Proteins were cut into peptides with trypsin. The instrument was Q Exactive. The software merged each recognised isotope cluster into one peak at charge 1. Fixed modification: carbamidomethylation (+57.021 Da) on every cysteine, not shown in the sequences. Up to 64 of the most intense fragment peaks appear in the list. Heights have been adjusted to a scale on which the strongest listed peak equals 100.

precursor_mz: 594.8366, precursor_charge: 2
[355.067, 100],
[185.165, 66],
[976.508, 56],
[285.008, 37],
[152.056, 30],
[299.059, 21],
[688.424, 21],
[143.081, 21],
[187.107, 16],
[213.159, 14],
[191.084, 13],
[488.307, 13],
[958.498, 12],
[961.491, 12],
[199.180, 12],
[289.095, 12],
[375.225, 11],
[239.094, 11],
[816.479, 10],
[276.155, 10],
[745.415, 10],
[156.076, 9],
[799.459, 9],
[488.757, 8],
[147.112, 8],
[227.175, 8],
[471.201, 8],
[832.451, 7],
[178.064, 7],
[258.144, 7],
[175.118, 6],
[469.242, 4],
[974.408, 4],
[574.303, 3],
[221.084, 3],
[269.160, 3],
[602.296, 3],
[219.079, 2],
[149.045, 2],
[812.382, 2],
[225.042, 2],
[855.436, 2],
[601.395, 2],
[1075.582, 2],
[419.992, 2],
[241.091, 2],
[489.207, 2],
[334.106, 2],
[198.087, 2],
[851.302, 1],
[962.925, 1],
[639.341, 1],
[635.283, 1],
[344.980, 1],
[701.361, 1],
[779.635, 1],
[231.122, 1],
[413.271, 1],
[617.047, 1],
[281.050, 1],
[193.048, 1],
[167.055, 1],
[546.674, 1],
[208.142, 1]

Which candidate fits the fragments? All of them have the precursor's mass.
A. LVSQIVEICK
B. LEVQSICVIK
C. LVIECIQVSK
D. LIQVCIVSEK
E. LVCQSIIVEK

E
Counting the matched b and y ions gives 5 for A, 2 for B, 5 for C, 4 for D and 12 for E.

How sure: 99%
Assignments: y1+ = 147.112, y2+ = 276.155, y3+ = 375.225, y4+ = 488.307, y5+ = 601.395, y6+ = 688.424, y7+ = 816.479, y8+ = 976.508, y8++ = 488.757, y9+ = 1075.582, b2+ = 213.159, b6+ = 701.361, y2-H2O+ = 258.144, y7-NH3+ = 799.459, y8-H2O+ = 958.498, a2+ = 185.165